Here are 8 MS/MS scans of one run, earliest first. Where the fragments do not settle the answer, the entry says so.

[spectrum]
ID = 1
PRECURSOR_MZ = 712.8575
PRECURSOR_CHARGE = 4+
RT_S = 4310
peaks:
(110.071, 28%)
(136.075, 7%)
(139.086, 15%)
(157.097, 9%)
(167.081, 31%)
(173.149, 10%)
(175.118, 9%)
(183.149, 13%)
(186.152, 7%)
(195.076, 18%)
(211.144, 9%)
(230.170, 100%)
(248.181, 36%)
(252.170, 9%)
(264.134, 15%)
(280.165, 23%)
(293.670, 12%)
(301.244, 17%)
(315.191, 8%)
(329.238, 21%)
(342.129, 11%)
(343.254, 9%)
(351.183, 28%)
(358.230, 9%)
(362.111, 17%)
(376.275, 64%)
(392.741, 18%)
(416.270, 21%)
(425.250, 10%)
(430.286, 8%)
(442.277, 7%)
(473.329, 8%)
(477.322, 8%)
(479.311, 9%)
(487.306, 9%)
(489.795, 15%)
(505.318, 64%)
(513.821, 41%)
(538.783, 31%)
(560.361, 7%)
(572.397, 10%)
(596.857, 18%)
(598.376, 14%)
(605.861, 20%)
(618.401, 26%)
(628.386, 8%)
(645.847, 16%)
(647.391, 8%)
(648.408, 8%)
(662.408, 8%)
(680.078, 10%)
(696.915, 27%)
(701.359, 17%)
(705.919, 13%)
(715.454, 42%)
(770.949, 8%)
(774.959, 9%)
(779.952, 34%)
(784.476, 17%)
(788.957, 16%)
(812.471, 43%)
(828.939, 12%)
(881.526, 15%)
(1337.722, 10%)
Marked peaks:
y1: 376.275
y2: 505.318
y3: 618.401
y4: 715.454
y4^2: 358.230
y7^2: 538.783
b1: 329.238
b2: 416.270
b5^2: 479.311
y2-H2O: 487.306
y5-H3PO4: 784.476
y5-H3PO4^2: 392.741
y6-H3PO4: 881.526
y7-H3PO4^2: 489.795
b6-H3PO4^2: 513.821
b8-H3PO4^2: 605.861
b8-H2O^2: 645.847
b9-H3PO4^2: 662.408
b10-H3PO4^2: 705.919
a1: 301.244
int PS[Phospho]P: 362.111
cleaved tag: 230.170
Proposed peptide: [TMT6plex]-VSPSK[TMT6plex]S[Phospho]PSLSPS[Phospho]PPS[Phospho]PLEK[TMT6plex]
Estimated probability: 90%
Alternatives: [TMT6plex]-VSPSK[TMT6plex]S[Phospho]PSLS[Phospho]PSPPS[Phospho]PLEK[TMT6plex] [5%]
Molecular formula: C109[13C]12H204N24[15N]3O44P3; Precursor error: -2.6 ppm; Neutral mass: 2847.401 Da

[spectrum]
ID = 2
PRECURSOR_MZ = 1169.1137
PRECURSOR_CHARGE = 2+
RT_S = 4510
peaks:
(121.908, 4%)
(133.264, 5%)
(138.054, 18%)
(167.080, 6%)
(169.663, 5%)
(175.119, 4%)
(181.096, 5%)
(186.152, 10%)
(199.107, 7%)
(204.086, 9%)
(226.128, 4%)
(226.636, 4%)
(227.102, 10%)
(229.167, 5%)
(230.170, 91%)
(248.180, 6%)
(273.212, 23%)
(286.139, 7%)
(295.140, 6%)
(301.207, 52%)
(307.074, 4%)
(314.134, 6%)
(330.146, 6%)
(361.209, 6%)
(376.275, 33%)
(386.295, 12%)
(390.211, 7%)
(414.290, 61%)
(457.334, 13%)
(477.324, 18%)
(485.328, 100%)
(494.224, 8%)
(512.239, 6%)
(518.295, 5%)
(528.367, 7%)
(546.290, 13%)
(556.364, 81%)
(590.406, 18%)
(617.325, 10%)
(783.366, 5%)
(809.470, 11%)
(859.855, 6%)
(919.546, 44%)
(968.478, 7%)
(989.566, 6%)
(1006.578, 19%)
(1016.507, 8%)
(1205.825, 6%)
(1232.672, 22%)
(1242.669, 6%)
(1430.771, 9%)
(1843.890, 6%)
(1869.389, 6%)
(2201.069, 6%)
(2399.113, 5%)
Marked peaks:
y1: 376.275
y2: 477.324
y3: 590.406
y6: 919.546
y7: 1006.578
y9: 1232.672
y11: 1430.771
b1: 301.207
b2: 414.290
b3: 485.328
b4: 556.364
b7-H3PO4: 809.470
a1: 273.212
a2: 386.295
a3: 457.334
a4: 528.367
int PT-H2O: 181.096
int PT: 199.107
int PE: 227.102
int SPT: 286.139
int PES: 314.134
int PTM: 330.146
cleaved tag: 230.170
Proposed peptide: [TMT6plex]-ALAAPSS[Phospho]PTPESPTMLTK[TMT6plex]
Estimated probability: 60%
Alternatives: [TMT6plex]-ALAAPS[Phospho]SPTPESPTMLTK[TMT6plex] [35%]
Neutral mass: 2336.213 Da

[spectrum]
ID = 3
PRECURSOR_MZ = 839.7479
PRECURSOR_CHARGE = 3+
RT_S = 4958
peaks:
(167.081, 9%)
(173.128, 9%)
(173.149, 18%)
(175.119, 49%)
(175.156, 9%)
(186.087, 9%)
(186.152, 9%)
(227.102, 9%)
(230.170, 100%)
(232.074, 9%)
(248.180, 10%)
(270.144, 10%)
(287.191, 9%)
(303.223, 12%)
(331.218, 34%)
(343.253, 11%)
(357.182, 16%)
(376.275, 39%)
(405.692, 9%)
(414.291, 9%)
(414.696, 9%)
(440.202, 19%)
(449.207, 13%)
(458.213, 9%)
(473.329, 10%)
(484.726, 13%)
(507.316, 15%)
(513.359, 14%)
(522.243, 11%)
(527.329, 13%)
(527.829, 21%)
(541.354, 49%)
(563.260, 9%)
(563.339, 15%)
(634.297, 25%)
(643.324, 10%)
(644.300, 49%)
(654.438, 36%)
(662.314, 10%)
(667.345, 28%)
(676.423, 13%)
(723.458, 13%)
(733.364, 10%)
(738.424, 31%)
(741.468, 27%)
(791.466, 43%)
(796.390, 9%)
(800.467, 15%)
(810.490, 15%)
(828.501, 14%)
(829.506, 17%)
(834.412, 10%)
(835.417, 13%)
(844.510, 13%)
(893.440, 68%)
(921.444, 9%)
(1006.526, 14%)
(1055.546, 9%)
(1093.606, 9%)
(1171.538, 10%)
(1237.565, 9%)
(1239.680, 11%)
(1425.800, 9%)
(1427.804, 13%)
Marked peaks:
y1: 175.119
y4: 563.260
y5: 634.297
y6: 733.364
y7: 834.412
y8: 921.444
b1: 331.218
b3: 541.354
b4: 654.438
b5: 741.468
b6: 828.501
b5-H2O: 723.458
b6-H2O: 810.490
a1: 303.223
a3: 513.359
cleaved tag: 230.170
b6 M+1: 829.506
y7 M+1: 835.417
Proposed peptide: [TMT6plex]-TPLLSSLS[Phospho]ATSNNSTVAC[Carbamidomethyl]IDR isolated at M+1
Estimated probability: 45%
Alternatives: [TMT6plex]-TPLLSSLSAT[Phospho]SNNSTVAC[Carbamidomethyl]IDR isolated at M+1 [20%]; [TMT6plex]-TPLLSSLSATS[Phospho]NNSTVAC[Carbamidomethyl]IDR isolated at M+1 [10%]; [TMT6plex]-TPLLSSLS[Phospho]ATSNN[Deamidated]STVAC[Carbamidomethyl]IDR [10%]; something unlisted [15%]
Neutral mass: 2516.222 Da (M+1 peak)

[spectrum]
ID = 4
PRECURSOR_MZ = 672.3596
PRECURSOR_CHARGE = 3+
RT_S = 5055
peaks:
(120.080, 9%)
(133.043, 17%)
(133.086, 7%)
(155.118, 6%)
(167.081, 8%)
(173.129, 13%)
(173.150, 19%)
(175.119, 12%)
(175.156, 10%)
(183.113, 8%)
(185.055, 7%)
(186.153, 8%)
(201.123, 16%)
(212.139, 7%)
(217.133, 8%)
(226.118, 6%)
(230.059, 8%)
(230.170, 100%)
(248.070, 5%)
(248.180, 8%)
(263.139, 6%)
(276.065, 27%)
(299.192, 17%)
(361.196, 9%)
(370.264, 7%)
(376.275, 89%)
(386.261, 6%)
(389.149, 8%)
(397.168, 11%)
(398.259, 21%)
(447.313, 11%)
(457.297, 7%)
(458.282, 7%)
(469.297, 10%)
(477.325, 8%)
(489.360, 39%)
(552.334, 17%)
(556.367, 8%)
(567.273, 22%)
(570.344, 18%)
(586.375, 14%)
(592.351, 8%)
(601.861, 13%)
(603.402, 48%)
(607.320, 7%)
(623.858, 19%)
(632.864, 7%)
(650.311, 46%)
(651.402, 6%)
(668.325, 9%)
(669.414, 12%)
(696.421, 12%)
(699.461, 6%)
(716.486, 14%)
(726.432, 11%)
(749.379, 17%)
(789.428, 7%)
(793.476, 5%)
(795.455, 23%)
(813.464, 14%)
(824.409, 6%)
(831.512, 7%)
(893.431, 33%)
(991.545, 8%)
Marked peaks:
y1: 376.275
y2: 489.360
y3: 603.402
y4: 716.486
y5: 831.512
y6: 991.545
b1: 397.168
b3: 567.273
b4: 668.325
b6: 824.409
y3-NH3: 586.375
y4-NH3: 699.461
b2-H3PO4: 398.259
b3-H3PO4: 469.297
b4-H3PO4: 570.344
b4-H2O: 650.311
b5-H3PO4: 669.414
b5-H2O: 749.379
b6-H3PO4: 726.432
b7-H3PO4: 813.464
b7-H2O: 893.431
int TV-CO: 173.129
int TV-H2O: 183.113
int TV: 201.123
int C[Carbamidomethyl]D-CO: 248.070
int C[Carbamidomethyl]D: 276.065
int IC[Carbamidomethyl]D: 389.149
immonium C(cam): 133.043
cleaved tag: 230.170
Proposed peptide: [TMT6plex]-S[Phospho]VATVGSIC[Carbamidomethyl]DLNLK[TMT6plex]
Estimated probability: 99%
Molecular formula: C78[13C]8H150N19[15N]2O29PS; Precursor error: -0.3 ppm; Neutral mass: 2014.057 Da; Termini: one end was not made by the enzyme

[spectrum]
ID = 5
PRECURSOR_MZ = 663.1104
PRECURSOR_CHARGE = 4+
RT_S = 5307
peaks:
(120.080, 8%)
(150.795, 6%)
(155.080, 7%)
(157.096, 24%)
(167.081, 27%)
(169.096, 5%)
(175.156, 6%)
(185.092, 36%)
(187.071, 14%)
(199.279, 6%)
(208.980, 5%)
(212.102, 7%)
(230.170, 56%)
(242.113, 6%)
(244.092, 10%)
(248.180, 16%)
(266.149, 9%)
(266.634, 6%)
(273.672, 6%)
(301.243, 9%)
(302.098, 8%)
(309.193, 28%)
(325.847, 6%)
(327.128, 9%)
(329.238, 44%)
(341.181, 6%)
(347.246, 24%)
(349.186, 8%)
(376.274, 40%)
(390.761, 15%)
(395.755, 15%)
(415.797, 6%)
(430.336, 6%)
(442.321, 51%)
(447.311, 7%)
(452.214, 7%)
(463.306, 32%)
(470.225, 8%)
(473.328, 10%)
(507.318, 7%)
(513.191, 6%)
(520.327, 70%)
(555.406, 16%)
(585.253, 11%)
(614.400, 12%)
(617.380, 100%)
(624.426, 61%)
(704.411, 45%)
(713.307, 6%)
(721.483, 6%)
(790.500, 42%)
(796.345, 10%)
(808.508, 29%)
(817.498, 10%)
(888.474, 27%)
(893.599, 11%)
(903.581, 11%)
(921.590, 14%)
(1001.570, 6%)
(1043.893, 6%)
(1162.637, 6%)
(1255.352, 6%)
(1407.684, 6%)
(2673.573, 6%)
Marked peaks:
y1: 376.274
y2: 463.306
y3: 520.327
y4: 617.380
y4^2: 309.193
y5: 704.411
y6: 817.498
b1: 329.238
b2: 442.321
b3: 555.406
b4-H3PO4: 624.426
b5-H3PO4: 721.483
b6-H3PO4: 808.508
b6-H2O: 888.474
b7-H3PO4: 921.590
a1: 301.243
int PG: 155.080
int VG: 157.096
int PS-H2O: 167.081
int PS: 185.092
int SPG: 242.113
int QD: 244.092
int PSVG: 341.181
cleaved tag: 230.170
Proposed peptide: [TMT6plex]-VLLS[Phospho]PSIPSVGQDQTLSPGSK[TMT6plex] isolated at M+1
Estimated probability: 99%
Molecular formula: C108[13C]8H197N26[15N]2O39P; Neutral mass: 2648.412 Da (M+1 peak)

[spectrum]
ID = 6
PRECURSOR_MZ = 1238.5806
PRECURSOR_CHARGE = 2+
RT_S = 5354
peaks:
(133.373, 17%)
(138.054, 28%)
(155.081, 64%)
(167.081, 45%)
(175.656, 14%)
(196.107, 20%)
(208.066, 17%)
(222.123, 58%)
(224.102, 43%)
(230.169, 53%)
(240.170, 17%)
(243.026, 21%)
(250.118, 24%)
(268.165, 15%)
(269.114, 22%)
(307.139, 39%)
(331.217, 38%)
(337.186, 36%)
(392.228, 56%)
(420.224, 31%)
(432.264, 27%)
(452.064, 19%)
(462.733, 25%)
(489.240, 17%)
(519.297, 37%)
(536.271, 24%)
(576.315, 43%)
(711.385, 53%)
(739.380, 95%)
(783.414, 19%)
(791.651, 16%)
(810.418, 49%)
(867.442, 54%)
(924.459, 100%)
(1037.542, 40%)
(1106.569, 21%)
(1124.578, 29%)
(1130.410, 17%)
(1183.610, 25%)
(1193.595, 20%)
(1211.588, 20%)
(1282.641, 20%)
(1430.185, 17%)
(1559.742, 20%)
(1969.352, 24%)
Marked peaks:
y2: 269.114
y5: 536.271
b1: 331.217
b2: 432.264
b3: 519.297
b4: 576.315
b5: 739.380
b6: 810.418
b7: 867.442
b8: 924.459
b9: 1037.542
b10: 1124.578
b12: 1282.641
b15: 1559.742
b10-H2O: 1106.569
b11-H2O: 1193.595
a5: 711.385
int PG: 155.081
int PGL: 268.165
cleaved tag: 230.169
Proposed peptide: [TMT6plex]-TTSGYAGGLSSAYGGLTS[Phospho]PGLSY
Estimated probability: 80%
Alternatives: [TMT6plex]-TTSGYAGGLSSAYGGLT[Phospho]SPGLSY [15%]
Neutral mass: 2475.147 Da

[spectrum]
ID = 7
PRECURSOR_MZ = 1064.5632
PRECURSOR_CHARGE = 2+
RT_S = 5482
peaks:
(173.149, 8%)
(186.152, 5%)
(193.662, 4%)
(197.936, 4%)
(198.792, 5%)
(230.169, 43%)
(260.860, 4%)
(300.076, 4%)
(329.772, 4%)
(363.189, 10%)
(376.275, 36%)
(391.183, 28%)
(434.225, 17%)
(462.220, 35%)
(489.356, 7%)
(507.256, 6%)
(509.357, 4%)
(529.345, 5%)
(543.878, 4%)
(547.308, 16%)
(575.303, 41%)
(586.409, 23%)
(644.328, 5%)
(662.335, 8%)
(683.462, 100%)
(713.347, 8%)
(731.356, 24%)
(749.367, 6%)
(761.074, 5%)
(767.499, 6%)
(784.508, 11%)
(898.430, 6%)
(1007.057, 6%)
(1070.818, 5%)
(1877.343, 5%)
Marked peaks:
y1: 376.275
y2: 489.356
y3: 586.409
y4: 683.462
y5: 784.508
cleaved tag: 230.169
Proposed peptide: [TMT6plex]-C[Carbamidomethyl]ALSSPS[Phospho]LAFTPPIK[TMT6plex] isolated at M+1
Estimated probability: 40%
Alternatives: [TMT6plex]-C[Carbamidomethyl]ALSS[Phospho]PSLAFTPPIK[TMT6plex] isolated at M+1 [35%]; [TMT6plex]-C[Carbamidomethyl]ALS[Phospho]SPSLAFTPPIK[TMT6plex] isolated at M+1 [10%]; something unlisted [15%]
Neutral mass: 2127.112 Da (M+1 peak)

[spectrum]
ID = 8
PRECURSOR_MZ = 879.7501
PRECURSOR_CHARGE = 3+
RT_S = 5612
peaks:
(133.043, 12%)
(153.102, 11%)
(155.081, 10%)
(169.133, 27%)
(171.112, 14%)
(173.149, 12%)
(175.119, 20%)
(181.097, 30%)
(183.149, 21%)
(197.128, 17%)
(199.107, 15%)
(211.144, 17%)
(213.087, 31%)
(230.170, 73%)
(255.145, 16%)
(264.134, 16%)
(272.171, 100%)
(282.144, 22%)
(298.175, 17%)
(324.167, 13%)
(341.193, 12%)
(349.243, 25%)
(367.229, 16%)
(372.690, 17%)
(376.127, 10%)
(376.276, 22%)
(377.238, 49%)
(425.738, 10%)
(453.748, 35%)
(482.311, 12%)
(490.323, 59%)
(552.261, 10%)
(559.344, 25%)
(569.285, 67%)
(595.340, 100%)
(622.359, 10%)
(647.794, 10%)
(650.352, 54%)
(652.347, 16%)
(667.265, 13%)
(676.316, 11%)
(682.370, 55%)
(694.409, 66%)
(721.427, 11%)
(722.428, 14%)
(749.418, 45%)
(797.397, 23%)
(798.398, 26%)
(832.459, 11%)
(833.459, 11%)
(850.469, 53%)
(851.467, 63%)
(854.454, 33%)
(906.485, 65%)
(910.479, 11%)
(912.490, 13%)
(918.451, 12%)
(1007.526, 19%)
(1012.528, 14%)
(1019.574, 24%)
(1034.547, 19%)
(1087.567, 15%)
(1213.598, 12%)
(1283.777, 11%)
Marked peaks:
y1: 175.119
y2: 272.171
b1: 377.238
b2: 490.323
b3: 650.352
b4: 749.418
b5: 850.469
y2-NH3: 255.145
y3-H3PO4: 341.193
b5-H2O: 832.459
a1: 349.243
a3: 622.359
a4: 721.427
int VTP: 298.175
immonium C(cam): 133.043
cleaved tag: 230.170
a4 M+1: 722.428
b5-H2O M+1: 833.459
b5 M+1: 851.467
Proposed peptide: [TMT6plex]-FIC[Carbamidomethyl]VTPTTC[Carbamidomethyl]SNTIDLPM[Oxidation]S[Phospho]PR isolated at M+2
Estimated probability: 85%
Alternatives: something unlisted [15%]
Molecular formula: C106[13C]4H181N27[15N]O38PS3; Neutral mass: 2636.228 Da (M+2 peak)

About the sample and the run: Sample organism: Homo sapiens. Sample conditions: strain: HuCCT1; material: biliary tract cancer cells; extract: IMAC phosphopeptide enrichment. The digestion used trypsin. Source instrument: Q Exactive.